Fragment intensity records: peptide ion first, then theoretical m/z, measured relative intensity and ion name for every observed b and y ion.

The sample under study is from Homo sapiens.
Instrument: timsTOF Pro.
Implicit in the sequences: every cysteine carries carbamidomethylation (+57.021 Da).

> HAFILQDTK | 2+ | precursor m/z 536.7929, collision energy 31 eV
864.483 100 (y7); 248.160 93 (y2); 363.187 65 (y3)
825.425 58 (b7); 469.256 52 (b4); 717.414 47 (y6)
209.103 45 (b2); 604.330 43 (y5); 356.172 34 (b3)
582.340 30 (b5); 935.520 24 (y8)

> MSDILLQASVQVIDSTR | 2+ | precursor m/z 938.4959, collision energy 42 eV
560.275 100 (b5); 478.226 82 (y4); 447.191 81 (b4)
1058.555 66 (b10); 818.437 60 (y7); 801.417 57 (b7)
1075.574 52 (y10); 872.455 47 (b8); 334.107 46 (b3)
591.310 43 (y5); 673.359 42 (b6); 1316.717 40 (y12)
1203.633 32 (y11); 917.505 25 (y8); 1004.537 20 (y9)

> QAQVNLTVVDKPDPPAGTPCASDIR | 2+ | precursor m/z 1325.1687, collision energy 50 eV
818.383 100 (y7); 1241.594 77 (y12); 1408.743 69 (b13)
854.473 65 (b8); 953.541 45 (b9); 541.273 34 (b5)

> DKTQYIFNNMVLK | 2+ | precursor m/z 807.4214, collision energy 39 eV
749.383 100 (b6); 260.197 90 (y2); 865.460 87 (y7)
244.129 70 (b2); 1010.494 67 (b8); 345.177 48 (b3)
718.392 47 (y6); 896.451 43 (b7); 978.544 43 (y8)
359.265 42 (y3); 490.306 41 (y4); 604.349 40 (y5)
636.299 40 (b5); 1141.607 38 (y9); 1354.646 27 (b11)
1269.666 25 (y10); 1370.714 17 (y11); 1124.537 15 (b9)

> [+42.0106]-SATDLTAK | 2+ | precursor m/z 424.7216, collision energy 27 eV
648.356 100 (y6); 547.309 62 (y5); 530.246 38 (b5)
432.282 19 (y4); 719.393 15 (y7)

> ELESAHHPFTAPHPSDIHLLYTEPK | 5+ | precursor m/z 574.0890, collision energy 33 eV
244.166 100 (y2); 727.844 59 (b13^2); 775.404 50 (y13^2)
557.319 47 (y9^2); 1100.563 45 (y19^2); 863.487 44 (y7)
706.875 42 (y12^2); 373.208 41 (y3); 658.348 40 (y11^2)
614.832 40 (y10^2); 1204.611 39 (y21^2); 474.256 35 (y4)
637.319 33 (y5); 1032.033 32 (y18^2); 823.930 32 (y14^2)
776.371 30 (b14^2); 459.209 29 (b4); 1220.569 29 (b11)
524.746 27 (b9^2); 1000.546 26 (y8); 500.777 26 (y8^2)
667.305 24 (b6); 750.403 23 (y6); 1113.630 21 (y9)
804.363 18 (b7); 1228.657 18 (y10); 877.400 13 (b16^2)

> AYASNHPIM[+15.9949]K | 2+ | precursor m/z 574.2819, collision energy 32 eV
1076.519 100 (y9); 294.148 83 (y2); 913.456 66 (y8)
504.285 64 (y4); 641.344 61 (y5); 755.387 39 (y6)
842.419 32 (y7); 854.416 32 (b8)

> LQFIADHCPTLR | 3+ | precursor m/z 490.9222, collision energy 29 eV
969.457 100 (y8); 615.308 75 (y10^2); 486.303 74 (y4)
783.393 64 (y6); 898.420 63 (y7); 485.232 55 (y8^2)
541.758 46 (b9^2); 1082.541 45 (y9); 288.203 42 (y2)
449.714 39 (y7^2); 392.200 33 (y6^2); 646.334 32 (y5)
541.774 31 (y9^2); 389.251 28 (y3); 985.456 25 (b8)
1229.609 25 (y10); 592.282 23 (b10^2)

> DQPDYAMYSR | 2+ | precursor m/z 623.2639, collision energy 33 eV
1002.435 100 (y8); 790.355 63 (y6); 244.093 58 (b2)
556.255 55 (y4); 627.292 50 (y5); 905.382 47 (y7)